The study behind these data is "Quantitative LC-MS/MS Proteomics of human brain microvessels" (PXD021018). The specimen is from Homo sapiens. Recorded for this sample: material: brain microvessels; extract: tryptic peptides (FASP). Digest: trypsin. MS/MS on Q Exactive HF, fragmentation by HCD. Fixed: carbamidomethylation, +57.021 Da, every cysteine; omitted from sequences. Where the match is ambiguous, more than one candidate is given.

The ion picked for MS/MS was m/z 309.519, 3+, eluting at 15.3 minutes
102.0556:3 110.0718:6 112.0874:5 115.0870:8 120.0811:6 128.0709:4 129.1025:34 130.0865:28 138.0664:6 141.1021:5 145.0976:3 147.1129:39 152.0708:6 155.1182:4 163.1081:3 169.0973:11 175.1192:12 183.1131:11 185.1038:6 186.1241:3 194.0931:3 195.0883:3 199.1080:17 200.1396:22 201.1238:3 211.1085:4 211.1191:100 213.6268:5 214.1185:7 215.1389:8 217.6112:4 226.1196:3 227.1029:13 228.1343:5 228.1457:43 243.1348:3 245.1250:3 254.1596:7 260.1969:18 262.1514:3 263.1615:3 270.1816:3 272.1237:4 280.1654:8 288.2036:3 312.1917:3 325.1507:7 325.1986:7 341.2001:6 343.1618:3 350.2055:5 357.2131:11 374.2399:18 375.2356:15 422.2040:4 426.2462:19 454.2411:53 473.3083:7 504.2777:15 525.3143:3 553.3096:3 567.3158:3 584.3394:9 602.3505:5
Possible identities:
#1 ARPEVNLK [secure]
Matched intensity: 72%
Protein's organism: Homo sapiens
Precursor neutral mass: 925.535 Da
Order not fixed by the main ion series: A1-R2
Peak assignments:
- 102.0556: immonium E
- 112.0874: immonium R-NH3
- 129.1025: y(1)-H2O
- 130.0865: y(1)-NH3
- 147.1129: y(1)
- 186.1241: internal VN-CO
- 199.1080: internal PE-CO
- 200.1396: internal NL-CO
- 211.1191: b(2)-NH3
- 214.1185: internal VN
- 227.1029: internal PE
- 228.1343: internal NL
- 228.1457: b(2)
- 254.1596: internal RP
- 260.1969: y(2)
- 325.1507: internal EVN-H2O
- 325.1986: b(3)
- 341.2001: y(6)-H2O++
- 343.1618: internal EVN
- 350.2055: y(6)++
- 357.2131: y(3)-NH3
- 374.2399: y(3)
- 426.2462: a(4)
- 454.2411: b(4)
- 473.3083: y(4)
- 525.3143: a(5)
- 553.3096: b(5)
- 584.3394: y(5)-H2O
- 602.3505: y(5)